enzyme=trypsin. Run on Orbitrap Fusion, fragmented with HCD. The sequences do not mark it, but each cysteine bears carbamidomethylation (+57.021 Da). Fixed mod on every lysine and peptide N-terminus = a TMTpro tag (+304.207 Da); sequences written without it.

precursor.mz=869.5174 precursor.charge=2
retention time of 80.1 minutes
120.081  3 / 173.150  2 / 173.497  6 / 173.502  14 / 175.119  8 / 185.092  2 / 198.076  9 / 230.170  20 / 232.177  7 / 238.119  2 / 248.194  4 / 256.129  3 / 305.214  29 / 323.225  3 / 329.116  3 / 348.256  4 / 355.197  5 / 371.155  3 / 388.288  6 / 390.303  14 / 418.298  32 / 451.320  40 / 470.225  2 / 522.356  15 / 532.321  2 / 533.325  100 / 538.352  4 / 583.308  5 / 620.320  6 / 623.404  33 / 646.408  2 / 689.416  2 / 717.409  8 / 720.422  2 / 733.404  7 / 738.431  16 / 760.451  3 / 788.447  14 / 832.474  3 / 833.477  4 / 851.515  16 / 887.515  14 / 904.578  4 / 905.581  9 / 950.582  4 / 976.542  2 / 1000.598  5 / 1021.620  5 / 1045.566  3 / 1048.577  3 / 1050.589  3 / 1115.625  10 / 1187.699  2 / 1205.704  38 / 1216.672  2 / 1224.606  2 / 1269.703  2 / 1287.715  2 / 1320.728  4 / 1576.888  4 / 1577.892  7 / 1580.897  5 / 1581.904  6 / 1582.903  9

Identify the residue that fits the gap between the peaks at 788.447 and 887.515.
Observed 99.068, residue mass 99.068, matched to valine (V).

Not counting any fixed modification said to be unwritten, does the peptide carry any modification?
No reportable modification.

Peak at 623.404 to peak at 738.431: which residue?
The step is 115.027; aspartate (D) has residue mass 115.027 and matches it.

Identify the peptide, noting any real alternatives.
LDPSAVLDTAK, 99%

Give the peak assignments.
y1+ = 451.320 | y2+ = 522.356 | y3+ = 623.404 | y4+ = 738.431 | y5+ = 851.515 | y6+ = 950.582 | y7+ = 1021.620 | y9+ = 1205.704 | y10+ = 1320.728 | b1+ = 418.298 | b2+ = 533.325 | b4+ = 717.409 | b5+ = 788.447 | b6+ = 887.515 | b7+ = 1000.598 | b8+ = 1115.625 | b9+ = 1216.672 | b10+ = 1287.715 | y4-H2O+ = 720.422 | y9-H2O+ = 1187.699 | b10-H2O+ = 1269.703 | a1+ = 390.303 | a4+ = 689.416 | a5+ = 760.451 | int. PS = 185.092 | int. PSA-H2O = 238.119 | int. PSA = 256.129 | int. PSAV = 355.197 | int. DPSA = 371.155 | int. PSAVLD = 583.308 | tag ion = 305.214

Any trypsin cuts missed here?
Missed sites: 0.

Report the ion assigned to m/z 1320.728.
The peak at m/z 1320.728 is assigned to y10+, which represents the last 10 residues (DPSAVLDTAK), charge 1+.